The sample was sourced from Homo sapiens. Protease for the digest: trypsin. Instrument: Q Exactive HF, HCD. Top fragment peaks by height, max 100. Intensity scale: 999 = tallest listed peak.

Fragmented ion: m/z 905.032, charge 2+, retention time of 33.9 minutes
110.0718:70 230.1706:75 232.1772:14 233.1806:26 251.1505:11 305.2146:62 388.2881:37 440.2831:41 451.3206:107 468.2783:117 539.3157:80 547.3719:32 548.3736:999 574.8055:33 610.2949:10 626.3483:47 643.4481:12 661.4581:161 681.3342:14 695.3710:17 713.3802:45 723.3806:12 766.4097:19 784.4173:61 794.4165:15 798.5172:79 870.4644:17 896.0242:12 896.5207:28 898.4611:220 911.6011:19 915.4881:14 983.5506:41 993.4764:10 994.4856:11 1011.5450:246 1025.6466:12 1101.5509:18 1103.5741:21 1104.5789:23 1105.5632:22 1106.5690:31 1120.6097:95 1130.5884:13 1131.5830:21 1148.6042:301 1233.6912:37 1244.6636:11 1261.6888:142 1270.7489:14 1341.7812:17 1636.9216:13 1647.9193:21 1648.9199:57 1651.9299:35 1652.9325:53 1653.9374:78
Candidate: [TMTpro]-YASSANLHLPK[TMTpro]
Posterior probability: 0.99
Mods: a TMTpro tag on the N-terminus and a TMTpro tag on K11
Share of listed intensity explained: 83%
Bonds covered: 10 of 10
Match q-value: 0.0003
Species: Bos taurus
Observed mass: 1808.049 Da
Residues the ladder does not order: none
Peak assignments:
451.32 → y1
548.37 → y2
661.46 → y3
798.52 → y4
911.60 → y5
1025.65 → y6
1270.75 → y9
1341.78 → y10
468.28 → b1
539.32 → b2
626.35 → b3
713.38 → b4
784.42 → b5
898.46 → b6
1011.55 → b7
1148.60 → b8
574.81 → b8(2+)
1261.69 → b9
643.45 → y3-H2O
695.37 → b4-H2O
766.41 → b5-H2O
1130.59 → b8-H2O
1131.58 → b8-NH3
1244.66 → b9-NH3
440.28 → a1
870.46 → a6
983.55 → a7
1120.61 → a8
1233.69 → a9
896.02 → prec-H2O(2+)
896.52 → prec-NH3(2+)
251.15 → int(LH)
110.07 → immonium H
305.21 → whole tag